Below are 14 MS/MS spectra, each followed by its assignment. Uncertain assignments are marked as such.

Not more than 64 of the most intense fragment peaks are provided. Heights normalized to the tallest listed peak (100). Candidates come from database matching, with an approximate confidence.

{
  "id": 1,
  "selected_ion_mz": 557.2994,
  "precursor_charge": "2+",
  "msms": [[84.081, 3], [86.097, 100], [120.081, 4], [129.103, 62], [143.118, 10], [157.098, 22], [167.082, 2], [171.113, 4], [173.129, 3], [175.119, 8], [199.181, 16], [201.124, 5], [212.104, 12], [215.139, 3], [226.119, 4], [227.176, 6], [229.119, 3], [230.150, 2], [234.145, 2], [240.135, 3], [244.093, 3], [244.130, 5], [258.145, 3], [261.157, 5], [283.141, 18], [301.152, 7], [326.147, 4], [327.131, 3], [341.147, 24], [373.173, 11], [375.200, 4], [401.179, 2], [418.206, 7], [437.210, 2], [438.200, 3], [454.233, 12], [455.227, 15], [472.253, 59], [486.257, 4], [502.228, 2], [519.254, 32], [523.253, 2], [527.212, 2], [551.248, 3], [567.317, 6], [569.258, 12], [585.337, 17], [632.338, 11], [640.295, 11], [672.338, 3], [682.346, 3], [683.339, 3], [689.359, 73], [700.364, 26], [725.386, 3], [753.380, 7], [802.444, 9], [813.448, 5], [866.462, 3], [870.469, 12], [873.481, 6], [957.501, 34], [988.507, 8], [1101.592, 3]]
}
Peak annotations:
mz,ion
261.157,y2+
375.200,y3+
472.253,y4+
585.337,y5+
700.364,y6+
813.448,y7+
870.469,y8+
957.501,y9+
129.103,y1-H2O+
244.130,y2-NH3+
455.227,y4-NH3+
683.339,y6-NH3+
215.139,a2+
240.135,SGI-H2O internal
258.145,SGI internal
326.147,PNN internal
373.173,SGID internal
84.081,Imm-K-NH3
86.097,Imm-L/I
Candidate sequences:
* [+42.0106]-ISGIDLPNNK isolated at M+1 | 0.90
Formula: C48H81N13O17
Bond coverage: 8 of 9
Measured neutral mass: 1112.584 Da (M+1 peak)

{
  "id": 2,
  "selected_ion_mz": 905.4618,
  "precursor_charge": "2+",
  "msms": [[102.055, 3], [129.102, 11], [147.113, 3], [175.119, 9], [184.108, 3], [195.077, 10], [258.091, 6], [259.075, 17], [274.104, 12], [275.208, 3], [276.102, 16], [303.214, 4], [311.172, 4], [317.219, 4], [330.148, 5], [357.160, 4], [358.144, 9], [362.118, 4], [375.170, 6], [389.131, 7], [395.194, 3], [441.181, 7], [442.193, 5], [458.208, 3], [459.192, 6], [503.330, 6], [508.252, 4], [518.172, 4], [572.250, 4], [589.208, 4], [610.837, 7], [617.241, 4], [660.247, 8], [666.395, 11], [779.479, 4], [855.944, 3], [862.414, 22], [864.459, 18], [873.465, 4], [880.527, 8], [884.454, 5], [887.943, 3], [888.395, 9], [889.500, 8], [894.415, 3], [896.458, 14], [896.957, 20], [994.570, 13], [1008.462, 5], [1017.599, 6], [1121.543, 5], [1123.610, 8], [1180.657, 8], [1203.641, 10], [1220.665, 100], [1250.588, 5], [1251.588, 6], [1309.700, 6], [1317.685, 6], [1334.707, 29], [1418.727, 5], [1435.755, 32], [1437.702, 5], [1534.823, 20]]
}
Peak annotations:
mz,ion
175.119,y1+
303.214,y2+
503.330,y4+
666.395,y5+
779.479,y6+
880.527,y7+
994.570,y8+
1123.610,y9+
1220.665,y10+
610.837,y10++
1334.707,y11+
1435.755,y12+
1534.823,y13+
276.102,b2+
375.170,b3+
1203.641,y10-NH3+
1317.685,y11-NH3+
1418.727,y12-NH3+
258.091,b2-H2O+
259.075,b2-NH3+
311.172,b3-CH4SO+
357.160,b3-H2O+
358.144,b3-NH3+
458.208,b4-H2O+
459.192,b4-NH3+
572.250,b5-H2O+
873.465,prec-CH4SO++
896.458,prec-H2O++
896.957,prec-NH3++
442.193,TNPE internal
102.055,Imm-E
Candidate sequences:
* QM[+15.9949]VTNPENTIYSIKR | 0.99
Formula: C77H128N22O26S
Bond coverage: 12 of 14
Measured neutral mass: 1808.909 Da

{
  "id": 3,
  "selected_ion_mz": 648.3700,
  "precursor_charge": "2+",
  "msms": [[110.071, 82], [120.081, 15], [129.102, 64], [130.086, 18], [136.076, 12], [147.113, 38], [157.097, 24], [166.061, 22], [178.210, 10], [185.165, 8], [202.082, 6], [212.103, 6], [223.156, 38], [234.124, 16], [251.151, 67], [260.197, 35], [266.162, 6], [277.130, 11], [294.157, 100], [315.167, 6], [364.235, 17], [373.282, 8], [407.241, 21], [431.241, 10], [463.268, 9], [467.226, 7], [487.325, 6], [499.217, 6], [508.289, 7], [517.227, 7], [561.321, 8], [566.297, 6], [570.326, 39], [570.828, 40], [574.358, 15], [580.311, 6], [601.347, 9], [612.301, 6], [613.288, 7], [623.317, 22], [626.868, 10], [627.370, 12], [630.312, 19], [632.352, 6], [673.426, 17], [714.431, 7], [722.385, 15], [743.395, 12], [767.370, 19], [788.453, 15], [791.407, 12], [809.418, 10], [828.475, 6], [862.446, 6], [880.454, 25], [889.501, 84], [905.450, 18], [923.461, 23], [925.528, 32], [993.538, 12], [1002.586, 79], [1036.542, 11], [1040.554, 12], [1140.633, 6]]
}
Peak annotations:
mz,ion
147.113,y1+
260.197,y2+
373.282,y3+
487.325,y4+
574.358,y5+
673.426,y6+
788.453,y7+
889.501,y8+
1002.586,y9+
570.326,y10++
129.102,y1-H2O+
130.086,y1-NH3+
561.321,y10-H2O++
315.167,SNI internal
467.226,HLTD internal
110.071,Imm-H
570.828,y10++ 13C
Candidate sequences:
* [+42.0106]-IHLTDVSNILK isolated at M+1 | 0.90
Formula: C58H99N15O18
Bond coverage: 10 of 10
Measured neutral mass: 1294.725 Da (M+1 peak)

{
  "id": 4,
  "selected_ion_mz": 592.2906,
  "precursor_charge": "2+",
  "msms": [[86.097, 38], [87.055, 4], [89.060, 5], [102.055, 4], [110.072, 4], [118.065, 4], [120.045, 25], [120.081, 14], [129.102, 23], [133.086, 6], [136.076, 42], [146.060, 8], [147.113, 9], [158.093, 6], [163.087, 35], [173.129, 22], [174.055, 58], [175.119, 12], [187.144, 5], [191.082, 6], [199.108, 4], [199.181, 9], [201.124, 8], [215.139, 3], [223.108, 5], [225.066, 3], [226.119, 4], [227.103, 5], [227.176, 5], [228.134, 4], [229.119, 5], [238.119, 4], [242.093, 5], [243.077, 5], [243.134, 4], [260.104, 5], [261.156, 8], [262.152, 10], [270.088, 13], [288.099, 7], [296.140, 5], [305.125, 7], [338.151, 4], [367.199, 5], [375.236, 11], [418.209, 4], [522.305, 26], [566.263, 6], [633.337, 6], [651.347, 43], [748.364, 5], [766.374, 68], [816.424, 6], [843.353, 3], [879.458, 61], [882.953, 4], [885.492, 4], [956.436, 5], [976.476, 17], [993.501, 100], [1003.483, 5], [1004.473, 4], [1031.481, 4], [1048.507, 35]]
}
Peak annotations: nothing assigned
Candidate sequences: unidentified
Measured neutral mass: 1182.567 Da

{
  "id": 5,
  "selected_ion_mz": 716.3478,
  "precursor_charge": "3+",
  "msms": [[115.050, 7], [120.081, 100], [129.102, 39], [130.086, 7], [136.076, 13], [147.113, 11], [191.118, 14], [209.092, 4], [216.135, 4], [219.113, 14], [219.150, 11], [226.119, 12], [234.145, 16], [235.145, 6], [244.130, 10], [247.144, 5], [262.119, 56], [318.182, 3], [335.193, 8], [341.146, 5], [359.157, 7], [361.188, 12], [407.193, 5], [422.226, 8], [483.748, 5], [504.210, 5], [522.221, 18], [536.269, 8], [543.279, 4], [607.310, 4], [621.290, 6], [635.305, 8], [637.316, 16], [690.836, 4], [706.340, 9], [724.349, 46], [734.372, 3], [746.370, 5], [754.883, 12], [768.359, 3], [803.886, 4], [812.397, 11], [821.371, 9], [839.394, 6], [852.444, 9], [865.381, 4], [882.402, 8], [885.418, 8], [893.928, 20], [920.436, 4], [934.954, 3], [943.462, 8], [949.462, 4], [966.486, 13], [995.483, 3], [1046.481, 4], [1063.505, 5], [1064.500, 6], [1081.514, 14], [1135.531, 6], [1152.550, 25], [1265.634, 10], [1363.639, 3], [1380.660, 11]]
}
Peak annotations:
mz,ion
147.113,y1+
234.145,y2+
335.193,y3+
422.226,y4+
536.269,y5+
637.316,y6+
724.349,y7+
852.444,y8+
966.486,y9+
483.748,y9++
1081.514,y10+
1152.550,y11+
1265.634,y12+
1380.660,y13+
690.836,y13++
754.883,y14++
812.397,y15++
893.928,y16++
943.462,y17++
129.102,y1-H2O+
130.086,y1-NH3+
216.135,y2-H2O+
706.340,y7-H2O+
949.462,y9-NH3+
1063.505,y10-H2O+
1135.531,y11-NH3+
1363.639,y13-NH3+
803.886,y15-NH3++
885.418,y16-NH3++
934.954,y17-NH3++
219.150,FV-CO internal
244.130,DK internal
247.144,FV internal
359.157,DKD internal
407.193,YDK internal
522.221,YDKD internal
120.081,Imm-F
136.076,Imm-Y
235.145,y2+ 13C
1064.500,y10-H2O+ 13C
Candidate sequences:
* [+42.0106]-AFVYDKDIADNKSTNSTSK isolated at M+1 | 0.99
Formula: C92H144N24O35
Bond coverage: 17 of 18
Measured neutral mass: 2146.022 Da (M+1 peak)

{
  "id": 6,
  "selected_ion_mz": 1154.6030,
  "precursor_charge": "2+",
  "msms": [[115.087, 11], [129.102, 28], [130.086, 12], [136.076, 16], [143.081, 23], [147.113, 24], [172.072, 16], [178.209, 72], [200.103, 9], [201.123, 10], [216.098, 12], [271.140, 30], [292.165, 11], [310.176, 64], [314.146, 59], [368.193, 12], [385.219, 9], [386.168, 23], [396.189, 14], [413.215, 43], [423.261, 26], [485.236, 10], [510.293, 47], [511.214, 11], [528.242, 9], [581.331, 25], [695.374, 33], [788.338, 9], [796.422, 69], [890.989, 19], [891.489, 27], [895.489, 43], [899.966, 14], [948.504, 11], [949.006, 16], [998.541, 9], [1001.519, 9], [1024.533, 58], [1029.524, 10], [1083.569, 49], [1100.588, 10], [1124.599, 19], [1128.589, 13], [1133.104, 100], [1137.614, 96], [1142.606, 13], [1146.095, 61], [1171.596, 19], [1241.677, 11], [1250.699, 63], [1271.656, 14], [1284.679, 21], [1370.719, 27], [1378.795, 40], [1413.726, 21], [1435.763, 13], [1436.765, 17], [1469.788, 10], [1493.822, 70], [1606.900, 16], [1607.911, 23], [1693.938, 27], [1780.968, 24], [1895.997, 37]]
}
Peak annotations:
mz,ion
147.113,y1+
310.176,y2+
423.261,y3+
510.293,y4+
581.331,y5+
695.374,y6+
796.422,y7+
895.489,y8+
1024.533,y9+
1137.614,y10+
1250.699,y11+
1378.795,y12+
1493.822,y13+
1606.900,y14+
1693.938,y15+
1780.968,y16+
890.989,y16++
1895.997,y17+
948.504,y17++
1171.596,b11+
1284.679,b12+
899.966,b17++
129.102,y1-H2O+
130.086,y1-NH3+
292.165,y2-H2O+
1146.095,prec-NH3++
201.123,SI internal
216.098,TN internal
136.076,Imm-Y
891.489,y16++ 13C
949.006,y17++ 13C
1607.911,y14+ 13C
Candidate sequences:
* [+42.0106]-VGN[+0.9840]VDSSIDKLLEVTNASLYK | 0.99
Formula: C101H166N24O37
Bond coverage: 17 of 20
Measured neutral mass: 2307.191 Da

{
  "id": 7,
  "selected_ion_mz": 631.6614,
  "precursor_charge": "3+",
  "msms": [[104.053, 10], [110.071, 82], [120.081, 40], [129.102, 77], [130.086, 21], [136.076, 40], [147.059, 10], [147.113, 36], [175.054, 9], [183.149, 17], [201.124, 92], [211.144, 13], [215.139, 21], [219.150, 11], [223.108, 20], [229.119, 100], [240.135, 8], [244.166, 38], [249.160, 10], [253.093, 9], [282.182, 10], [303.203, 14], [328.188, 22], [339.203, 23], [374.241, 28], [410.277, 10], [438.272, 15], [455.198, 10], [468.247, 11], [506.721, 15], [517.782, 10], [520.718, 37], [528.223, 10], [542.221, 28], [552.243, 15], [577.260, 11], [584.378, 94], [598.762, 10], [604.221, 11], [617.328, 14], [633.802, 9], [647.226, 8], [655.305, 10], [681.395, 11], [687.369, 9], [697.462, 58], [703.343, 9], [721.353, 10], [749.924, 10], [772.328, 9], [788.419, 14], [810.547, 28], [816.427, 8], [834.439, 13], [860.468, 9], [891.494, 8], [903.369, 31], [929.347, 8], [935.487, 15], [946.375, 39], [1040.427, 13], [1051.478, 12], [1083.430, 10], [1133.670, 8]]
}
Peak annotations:
mz,ion
147.113,y1+
303.203,y3+
374.241,y4+
244.166,y5++
584.378,y6+
697.462,y7+
810.547,y8+
1133.670,y11+
681.395,y13++
749.924,y14++
129.102,y1-H2O+
130.086,y1-NH3+
282.182,PIA internal
339.203,PIAG internal
438.272,PIAGV internal
104.053,Imm-M
110.071,Imm-H
136.076,Imm-Y
Candidate sequences:
* [+42.0106]-MGYHDIADHIIPIAGVK isolated at M+1 | 0.99
Formula: C86H134N22O24S
Bond coverage: 10 of 16
Measured neutral mass: 1891.962 Da (M+1 peak)

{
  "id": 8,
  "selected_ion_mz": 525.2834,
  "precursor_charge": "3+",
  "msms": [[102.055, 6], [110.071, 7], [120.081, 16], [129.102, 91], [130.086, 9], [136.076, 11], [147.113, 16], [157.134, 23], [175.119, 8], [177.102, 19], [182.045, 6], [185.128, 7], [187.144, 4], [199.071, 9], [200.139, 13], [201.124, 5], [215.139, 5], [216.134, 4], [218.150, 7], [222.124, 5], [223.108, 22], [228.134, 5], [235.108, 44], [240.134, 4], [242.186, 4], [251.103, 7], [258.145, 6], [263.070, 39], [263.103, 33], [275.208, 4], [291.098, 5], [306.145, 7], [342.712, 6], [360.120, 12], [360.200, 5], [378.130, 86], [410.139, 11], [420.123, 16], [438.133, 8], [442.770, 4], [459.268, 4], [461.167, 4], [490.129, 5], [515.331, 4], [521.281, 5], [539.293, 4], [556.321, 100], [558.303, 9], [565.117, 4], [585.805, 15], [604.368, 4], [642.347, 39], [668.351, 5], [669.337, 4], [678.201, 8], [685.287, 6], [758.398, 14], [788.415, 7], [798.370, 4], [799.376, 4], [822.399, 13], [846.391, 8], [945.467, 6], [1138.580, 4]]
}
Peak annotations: nothing assigned
Candidate sequences: no peptide assigned
Measured neutral mass: 1572.828 Da

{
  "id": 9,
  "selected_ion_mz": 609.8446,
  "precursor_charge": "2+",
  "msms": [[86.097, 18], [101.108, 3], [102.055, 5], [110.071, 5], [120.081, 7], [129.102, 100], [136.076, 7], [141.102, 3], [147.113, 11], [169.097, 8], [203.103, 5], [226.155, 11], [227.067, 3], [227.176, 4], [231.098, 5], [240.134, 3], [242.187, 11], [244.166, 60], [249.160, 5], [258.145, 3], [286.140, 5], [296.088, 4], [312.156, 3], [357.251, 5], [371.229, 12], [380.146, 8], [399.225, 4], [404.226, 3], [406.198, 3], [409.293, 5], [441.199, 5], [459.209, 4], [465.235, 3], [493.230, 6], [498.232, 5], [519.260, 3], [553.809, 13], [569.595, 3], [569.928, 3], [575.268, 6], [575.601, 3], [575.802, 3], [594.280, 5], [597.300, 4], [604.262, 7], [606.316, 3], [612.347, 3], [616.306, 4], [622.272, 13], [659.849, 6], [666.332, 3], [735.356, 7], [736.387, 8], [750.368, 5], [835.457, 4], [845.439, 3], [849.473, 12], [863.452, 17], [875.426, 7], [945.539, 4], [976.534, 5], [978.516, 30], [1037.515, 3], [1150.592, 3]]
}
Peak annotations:
mz,ion
147.113,y1+
622.272,y6+
735.356,y7+
863.452,y8+
242.187,b2+
129.102,y1-H2O+
604.262,y6-H2O+
845.439,y8-H2O+
101.108,a1+
86.097,Imm-L/I
Candidate sequences:
* KINKLASN[+0.9840]N[+0.9840]SK | 0.85
Formula: C51H91N15O19
Bond coverage: 5 of 10
Measured neutral mass: 1217.675 Da

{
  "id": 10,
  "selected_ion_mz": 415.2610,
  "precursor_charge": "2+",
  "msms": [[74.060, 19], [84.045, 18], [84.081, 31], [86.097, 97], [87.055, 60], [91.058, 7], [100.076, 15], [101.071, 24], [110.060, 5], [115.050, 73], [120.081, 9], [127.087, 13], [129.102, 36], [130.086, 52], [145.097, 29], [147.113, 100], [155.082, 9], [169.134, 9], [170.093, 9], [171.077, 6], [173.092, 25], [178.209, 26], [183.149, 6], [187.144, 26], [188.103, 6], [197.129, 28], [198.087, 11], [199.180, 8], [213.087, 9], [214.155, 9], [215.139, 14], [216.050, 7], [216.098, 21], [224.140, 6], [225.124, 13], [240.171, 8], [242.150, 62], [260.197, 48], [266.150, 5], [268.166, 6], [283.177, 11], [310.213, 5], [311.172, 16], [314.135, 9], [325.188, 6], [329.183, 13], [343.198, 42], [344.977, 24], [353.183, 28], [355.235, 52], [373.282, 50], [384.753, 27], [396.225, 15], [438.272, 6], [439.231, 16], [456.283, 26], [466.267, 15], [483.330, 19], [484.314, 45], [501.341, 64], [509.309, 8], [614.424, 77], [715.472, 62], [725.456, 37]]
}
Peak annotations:
mz,ion
147.113,y1+
260.197,y2+
373.282,y3+
715.472,y6+
129.102,y1-H2O+
130.086,y1-NH3+
439.231,b4-H2O+
87.055,a1+
343.198,N[+0.9840]KV internal
456.283,N[+0.9840]KVL internal
84.081,Imm-K-NH3
86.097,Imm-L/I
Candidate sequences:
* NN[+0.9840]KVLLK | 0.90
* N[+0.9840]NKVLLK | 0.10
Localization is not certain.
Formula: C37H68N10O11
Bond coverage: 4 of 6
Measured neutral mass: 828.507 Da

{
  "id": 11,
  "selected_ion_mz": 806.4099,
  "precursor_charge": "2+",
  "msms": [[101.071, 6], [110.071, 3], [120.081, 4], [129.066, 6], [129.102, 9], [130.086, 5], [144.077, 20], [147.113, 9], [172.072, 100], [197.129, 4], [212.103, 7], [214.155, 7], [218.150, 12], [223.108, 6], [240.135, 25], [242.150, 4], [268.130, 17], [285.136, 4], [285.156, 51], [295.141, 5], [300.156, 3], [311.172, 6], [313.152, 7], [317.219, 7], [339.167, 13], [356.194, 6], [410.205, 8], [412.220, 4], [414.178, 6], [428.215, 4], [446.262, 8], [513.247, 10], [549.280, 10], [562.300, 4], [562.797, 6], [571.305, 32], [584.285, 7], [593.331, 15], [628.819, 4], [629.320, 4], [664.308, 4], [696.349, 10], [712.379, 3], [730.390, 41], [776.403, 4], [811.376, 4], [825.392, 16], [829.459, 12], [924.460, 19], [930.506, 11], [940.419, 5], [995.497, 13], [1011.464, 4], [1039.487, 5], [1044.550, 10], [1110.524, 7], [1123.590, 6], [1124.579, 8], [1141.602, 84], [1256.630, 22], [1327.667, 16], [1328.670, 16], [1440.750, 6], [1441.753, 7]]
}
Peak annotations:
mz,ion
147.113,y1+
218.150,y2+
317.219,y3+
446.262,y4+
593.331,y5+
730.390,y6+
829.459,y7+
930.506,y8+
1044.550,y9+
1141.602,y10+
571.305,y10++
1256.630,y11+
628.819,y11++
1327.667,y12+
1440.750,y13+
129.102,y1-H2O+
130.086,y1-NH3+
712.379,y6-H2O+
1123.590,y10-H2O+
1124.579,y10-NH3+
562.300,y10-H2O++
562.797,y10-NH3++
212.103,PN internal
285.136,HF internal
295.141,PNT-H2O internal
300.156,LAD internal
313.152,PNT internal
412.220,PNTV internal
414.178,HFE internal
513.247,VHFE internal
549.280,PNTVH internal
696.349,PNTVHF internal
110.071,Imm-H
120.081,Imm-F
629.320,y11++ 13C
1328.670,y12+ 13C
1441.753,y13+ 13C
Candidate sequences:
* [+42.0106]-Q[+0.9840]LADPNTVHFEVAK | 0.75
* [+42.0106]-QLADPNTVHFEVAK isolated at M+1 | 0.15
The 1 Da shift has two readings: isotope or deamidation.
Measured neutral mass: 1610.805 Da

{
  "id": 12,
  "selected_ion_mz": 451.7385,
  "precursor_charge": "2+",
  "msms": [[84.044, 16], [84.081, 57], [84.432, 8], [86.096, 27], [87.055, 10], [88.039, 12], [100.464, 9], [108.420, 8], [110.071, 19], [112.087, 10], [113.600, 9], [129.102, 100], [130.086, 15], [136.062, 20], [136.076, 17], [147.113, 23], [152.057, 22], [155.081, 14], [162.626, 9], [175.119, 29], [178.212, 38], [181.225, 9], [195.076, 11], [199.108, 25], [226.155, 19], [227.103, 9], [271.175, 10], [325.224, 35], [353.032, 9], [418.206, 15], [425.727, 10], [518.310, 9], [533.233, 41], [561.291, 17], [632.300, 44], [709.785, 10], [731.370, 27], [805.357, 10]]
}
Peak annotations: nothing assigned
Candidate sequences: not identified
Measured neutral mass: 901.462 Da

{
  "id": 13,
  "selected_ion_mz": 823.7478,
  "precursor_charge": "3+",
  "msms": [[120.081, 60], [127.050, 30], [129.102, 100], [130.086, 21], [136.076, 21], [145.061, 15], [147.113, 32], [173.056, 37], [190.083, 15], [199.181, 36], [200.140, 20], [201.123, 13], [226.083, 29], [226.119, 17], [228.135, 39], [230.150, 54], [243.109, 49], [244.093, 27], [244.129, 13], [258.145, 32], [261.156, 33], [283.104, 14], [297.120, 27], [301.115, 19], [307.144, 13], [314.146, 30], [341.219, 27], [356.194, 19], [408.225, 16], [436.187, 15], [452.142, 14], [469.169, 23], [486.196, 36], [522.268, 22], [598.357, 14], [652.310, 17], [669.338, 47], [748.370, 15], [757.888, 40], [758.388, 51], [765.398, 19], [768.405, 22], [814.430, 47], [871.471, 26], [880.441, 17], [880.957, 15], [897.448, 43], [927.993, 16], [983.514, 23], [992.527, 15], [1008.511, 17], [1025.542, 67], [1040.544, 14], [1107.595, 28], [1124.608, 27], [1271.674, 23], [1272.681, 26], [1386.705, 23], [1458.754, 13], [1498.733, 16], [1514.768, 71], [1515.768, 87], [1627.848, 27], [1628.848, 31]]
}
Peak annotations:
mz,ion
147.113,y1+
261.156,y2+
408.225,y3+
522.268,y4+
669.338,y5+
768.405,y6+
897.448,y7+
1025.542,y8+
1124.608,y9+
1271.674,y10+
1386.705,y11+
1514.768,y13+
757.888,y13++
1627.848,y14+
814.430,y14++
927.993,y16++
173.056,b2+
301.115,b3+
486.196,b5+
129.102,y1-H2O+
130.086,y1-NH3+
244.129,y2-NH3+
652.310,y5-NH3+
1008.511,y8-NH3+
1107.595,y9-NH3+
983.514,y17-NH3++
283.104,b3-H2O+
469.169,b5-NH3+
145.061,a2+
200.140,NL-CO internal
228.135,NL internal
230.150,KE-CO internal
243.109,QN internal
244.093,DQ internal
258.145,KE internal
314.146,QNA internal
341.219,NLL internal
356.194,QNL internal
120.081,Imm-F
758.388,y13++ 13C
1272.681,y10+ 13C
1515.768,y13+ 13C
1628.848,y14+ 13C
Candidate sequences:
* GDQNAQNLLGADFVKEVFNFNK isolated at M+1 | 0.90
Formula: C110H166N30O35
Bond coverage: 17 of 21
Measured neutral mass: 2468.222 Da (M+1 peak)

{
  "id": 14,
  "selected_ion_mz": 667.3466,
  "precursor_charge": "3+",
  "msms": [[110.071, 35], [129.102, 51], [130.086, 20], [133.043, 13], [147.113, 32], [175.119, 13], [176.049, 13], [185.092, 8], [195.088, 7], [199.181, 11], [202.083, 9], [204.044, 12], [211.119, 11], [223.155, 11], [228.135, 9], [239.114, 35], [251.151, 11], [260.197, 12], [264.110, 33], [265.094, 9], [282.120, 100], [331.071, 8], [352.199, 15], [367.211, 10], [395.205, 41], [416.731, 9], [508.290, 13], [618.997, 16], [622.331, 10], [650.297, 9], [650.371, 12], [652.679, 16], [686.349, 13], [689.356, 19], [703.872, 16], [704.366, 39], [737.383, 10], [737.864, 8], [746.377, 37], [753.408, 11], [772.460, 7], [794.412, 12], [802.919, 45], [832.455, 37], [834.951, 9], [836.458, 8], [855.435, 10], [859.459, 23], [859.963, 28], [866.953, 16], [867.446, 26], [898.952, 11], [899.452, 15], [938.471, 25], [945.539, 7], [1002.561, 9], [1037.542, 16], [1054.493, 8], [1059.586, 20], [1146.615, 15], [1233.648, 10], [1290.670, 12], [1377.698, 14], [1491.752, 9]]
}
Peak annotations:
mz,ion
147.113,y1+
260.197,y2+
704.366,y6+
832.455,y7+
416.731,y7++
945.539,y8+
1002.561,y9+
1059.586,y10+
1146.615,y11+
1233.648,y12+
1290.670,y13+
1377.698,y14+
689.356,y14++
1491.752,y15+
746.377,y15++
802.919,y16++
859.459,y17++
618.997,y18+++
129.102,y1-H2O+
130.086,y1-NH3+
686.349,y6-H2O+
737.864,y15-NH3++
794.412,y16-NH3++
202.083,NS internal
223.155,HI-CO internal
228.135,IN internal
251.151,HI internal
110.071,Imm-H
859.963,y17++ 13C
Candidate sequences:
* [+42.0106]-THIINSGSSGGIKENSNLK isolated at M+2 | 0.95
Formula: C83H140N26O31
Bond coverage: 15 of 18
Measured neutral mass: 1999.018 Da (M+2 peak)

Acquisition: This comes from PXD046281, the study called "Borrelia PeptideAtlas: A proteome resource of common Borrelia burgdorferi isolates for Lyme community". Sampled organism(s): Borreliella burgdorferi. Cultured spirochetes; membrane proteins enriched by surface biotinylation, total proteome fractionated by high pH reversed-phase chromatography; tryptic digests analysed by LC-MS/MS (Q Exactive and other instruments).